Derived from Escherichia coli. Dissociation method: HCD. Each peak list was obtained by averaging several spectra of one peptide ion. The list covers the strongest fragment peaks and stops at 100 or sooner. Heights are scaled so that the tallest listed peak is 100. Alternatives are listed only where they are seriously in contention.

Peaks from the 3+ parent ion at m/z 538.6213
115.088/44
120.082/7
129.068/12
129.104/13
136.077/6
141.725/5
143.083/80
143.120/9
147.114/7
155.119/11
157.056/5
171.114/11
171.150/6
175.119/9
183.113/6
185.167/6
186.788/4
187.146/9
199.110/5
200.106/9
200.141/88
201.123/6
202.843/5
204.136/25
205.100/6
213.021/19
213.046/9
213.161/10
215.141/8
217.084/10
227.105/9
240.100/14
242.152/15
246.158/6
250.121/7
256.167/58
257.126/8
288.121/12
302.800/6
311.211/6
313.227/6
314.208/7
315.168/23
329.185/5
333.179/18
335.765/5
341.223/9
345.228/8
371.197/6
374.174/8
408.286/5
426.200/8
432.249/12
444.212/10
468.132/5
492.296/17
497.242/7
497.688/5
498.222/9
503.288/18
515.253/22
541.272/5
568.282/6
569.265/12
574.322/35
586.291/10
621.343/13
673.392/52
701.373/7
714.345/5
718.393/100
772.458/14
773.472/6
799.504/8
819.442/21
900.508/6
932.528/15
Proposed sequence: [+57.0215]-GLTDAAQQVVAAVEGK
Posterior probability: 80%
Also possible: GLTD[+57.0215]AAQQVVAAVEGK (15%)
Protein: Succinate--CoA ligase [ADP-forming] subunit beta (sucC, P0A836); Position in protein: 373-388; Taxon: Escherichia coli
Labelled peaks (top candidate):
* 147.114 = y1 +K
* 204.136 = y2 +G
* 333.179 = y3 +E
* 432.249 = y4 +V
* 503.288 = y5 +A
* 574.322 = y6 +A
* 673.392 = y7 +V
* 772.458 = y8 +V
* 900.508 = y9 +Q
* 329.185 = b3 +[+57.0215]-GLT
* 444.212 = b4 +D
* 515.253 = b5 +A
* 586.291 = b6 +A
* 714.345 = b7 +Q
* 129.104 = y1-18
* 315.168 = y3-18
* 426.200 = b4-18
* 497.242 = b5-18
* 568.282 = b6-18
* 200.141 = a2
* 242.152 = internal-VAA
* 288.121 = internal-TDA
* 341.223 = internal-VVAA
* 371.197 = internal-AAVE
* 773.472 = y8 iso1